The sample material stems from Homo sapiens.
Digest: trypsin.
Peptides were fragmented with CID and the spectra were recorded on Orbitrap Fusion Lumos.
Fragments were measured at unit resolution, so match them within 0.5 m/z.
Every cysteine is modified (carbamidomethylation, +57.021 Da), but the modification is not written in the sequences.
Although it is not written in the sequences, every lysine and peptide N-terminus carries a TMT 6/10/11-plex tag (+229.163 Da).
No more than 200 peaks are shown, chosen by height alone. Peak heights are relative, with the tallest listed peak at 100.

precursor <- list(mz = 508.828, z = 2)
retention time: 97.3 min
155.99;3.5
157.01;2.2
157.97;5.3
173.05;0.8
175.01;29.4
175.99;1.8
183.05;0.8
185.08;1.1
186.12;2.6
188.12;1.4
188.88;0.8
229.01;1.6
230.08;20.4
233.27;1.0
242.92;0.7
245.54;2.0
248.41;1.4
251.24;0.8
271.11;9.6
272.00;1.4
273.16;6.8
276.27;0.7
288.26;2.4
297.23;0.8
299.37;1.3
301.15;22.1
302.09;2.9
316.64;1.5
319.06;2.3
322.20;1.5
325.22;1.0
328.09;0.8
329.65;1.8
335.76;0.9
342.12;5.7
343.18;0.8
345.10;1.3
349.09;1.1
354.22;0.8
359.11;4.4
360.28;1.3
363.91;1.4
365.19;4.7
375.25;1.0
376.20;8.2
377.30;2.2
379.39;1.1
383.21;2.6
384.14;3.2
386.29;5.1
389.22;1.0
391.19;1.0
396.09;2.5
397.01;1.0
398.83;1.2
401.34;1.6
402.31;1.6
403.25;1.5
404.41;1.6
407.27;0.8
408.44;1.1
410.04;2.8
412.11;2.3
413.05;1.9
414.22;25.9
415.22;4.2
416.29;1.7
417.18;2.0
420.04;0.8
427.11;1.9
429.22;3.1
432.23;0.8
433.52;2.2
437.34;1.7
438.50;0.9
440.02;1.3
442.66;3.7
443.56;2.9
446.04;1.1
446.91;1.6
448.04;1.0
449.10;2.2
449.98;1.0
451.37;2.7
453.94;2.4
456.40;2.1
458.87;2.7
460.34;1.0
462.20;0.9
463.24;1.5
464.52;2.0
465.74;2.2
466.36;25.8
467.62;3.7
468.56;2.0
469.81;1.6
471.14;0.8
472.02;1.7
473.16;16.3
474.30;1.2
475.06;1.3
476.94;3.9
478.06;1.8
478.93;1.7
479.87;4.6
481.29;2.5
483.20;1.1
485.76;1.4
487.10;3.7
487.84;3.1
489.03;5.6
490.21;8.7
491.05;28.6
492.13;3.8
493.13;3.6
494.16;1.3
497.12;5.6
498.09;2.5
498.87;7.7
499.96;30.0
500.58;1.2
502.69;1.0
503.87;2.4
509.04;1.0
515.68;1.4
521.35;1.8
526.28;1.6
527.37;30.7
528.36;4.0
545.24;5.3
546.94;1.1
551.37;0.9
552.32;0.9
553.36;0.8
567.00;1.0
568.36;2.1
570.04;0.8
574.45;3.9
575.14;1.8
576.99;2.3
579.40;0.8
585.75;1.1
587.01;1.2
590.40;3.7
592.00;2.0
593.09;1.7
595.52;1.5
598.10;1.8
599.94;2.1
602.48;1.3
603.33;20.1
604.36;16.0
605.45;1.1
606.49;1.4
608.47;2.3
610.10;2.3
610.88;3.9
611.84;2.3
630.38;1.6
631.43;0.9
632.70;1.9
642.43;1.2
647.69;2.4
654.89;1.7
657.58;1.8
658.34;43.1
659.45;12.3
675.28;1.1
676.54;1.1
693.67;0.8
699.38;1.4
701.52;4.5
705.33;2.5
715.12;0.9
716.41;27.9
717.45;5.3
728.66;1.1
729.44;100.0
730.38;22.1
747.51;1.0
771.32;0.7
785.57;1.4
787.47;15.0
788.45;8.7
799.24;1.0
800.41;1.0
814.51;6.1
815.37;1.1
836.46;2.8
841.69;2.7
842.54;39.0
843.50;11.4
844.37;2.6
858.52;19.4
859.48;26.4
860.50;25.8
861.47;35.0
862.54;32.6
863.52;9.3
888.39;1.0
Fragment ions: 175.01 = y1+ +R, 288.26 = y2+ +L, 359.11 = y3+ +A, 490.21 = y4+ +M, 603.33 = y5+ +L, 716.41 = y6+ +I, 301.15 = b1+ +A, 414.22 = b2+ +I, 527.37 = b3+ +L, 658.34 = b4+ +M, 729.44 = b5+ +A, 842.54 = b6+ +L, 271.11 = y2-NH3+, 473.16 = y4-NH3+, 273.16 = a1+, 386.29 = a2+, 499.96 = prec-H2O++, 360.28 = y3+ isotope, 415.22 = b2+ isotope, 474.30 = y4-NH3+ isotope, 528.36 = b3+ isotope, 659.45 = b4+ isotope, 717.45 = y6+ isotope, 730.38 = b5+ isotope, 843.50 = b6+ isotope
Sequence: AILMALR (confidence 0.99)
Mods: only the fixed ones; Chemical formula: C43[13C]4H86N11[15N]O10S; Theoretical neutral mass: 1015.6415 Da; Bonds covered: 6 of 6; Order not shown by the fragments: none